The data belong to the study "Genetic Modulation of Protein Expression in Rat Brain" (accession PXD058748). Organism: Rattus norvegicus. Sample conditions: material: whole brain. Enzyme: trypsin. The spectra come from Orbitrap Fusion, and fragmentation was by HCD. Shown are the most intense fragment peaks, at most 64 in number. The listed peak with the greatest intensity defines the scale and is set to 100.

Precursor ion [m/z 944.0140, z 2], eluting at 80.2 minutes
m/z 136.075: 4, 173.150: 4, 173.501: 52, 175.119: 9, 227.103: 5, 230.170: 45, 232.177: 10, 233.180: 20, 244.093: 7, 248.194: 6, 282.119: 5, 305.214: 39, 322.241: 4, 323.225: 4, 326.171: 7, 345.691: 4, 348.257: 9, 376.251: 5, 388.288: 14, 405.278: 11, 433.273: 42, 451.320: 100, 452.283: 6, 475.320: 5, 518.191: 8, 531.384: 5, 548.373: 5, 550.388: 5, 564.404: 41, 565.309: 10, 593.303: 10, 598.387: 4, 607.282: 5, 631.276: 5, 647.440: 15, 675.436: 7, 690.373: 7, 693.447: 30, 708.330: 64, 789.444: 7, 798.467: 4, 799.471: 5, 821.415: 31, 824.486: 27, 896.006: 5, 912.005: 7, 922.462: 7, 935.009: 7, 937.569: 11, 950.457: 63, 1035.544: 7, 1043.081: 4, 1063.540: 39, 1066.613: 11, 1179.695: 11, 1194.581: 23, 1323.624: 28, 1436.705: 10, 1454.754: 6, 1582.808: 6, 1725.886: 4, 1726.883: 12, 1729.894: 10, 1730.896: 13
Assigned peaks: y1 +K[+304.2071] at 451.320, y2 +I at 564.404, y3 +E at 693.447, y4 +M at 824.486, y5 +I at 937.569, y6 +E at 1066.613, y7 +L at 1179.695, y9 +C[+57.0215]D at 1454.754, b1 +[+304.2071]-Q at 433.273, b2 +C[+57.0215] at 593.303, b3 +D at 708.330, b4 +L at 821.415, b5 +E at 950.457, b6 +I at 1063.540, b7 +M at 1194.581, b8 +E at 1323.624, b9 +I at 1436.705, y3-H2O at 675.436, a1 at 405.278, a2 at 565.309, a5 at 922.462, a6 at 1035.544, precursor-H2O(2+) at 935.009, int(C[+57.0215]DLE) at 518.191, tag ion at 305.214
Candidate: [+304.2071]-QC[+57.0215]DLEIMEIK[+304.2071] - 0.99
Modified residues: a TMTpro tag on the N-terminus, carbamidomethylation on C2 and a TMTpro tag on K10 | Formula: C69[13C]14H141N15[15N]4O25S2 | Calculated monoisotopic mass: 1886.0139 Da | Precursor mass error: -0.2 ppm | Intensity explained: 65% | Backbone bonds with an ion: 9 of 9 | Measured neutral mass: 1886.013 Da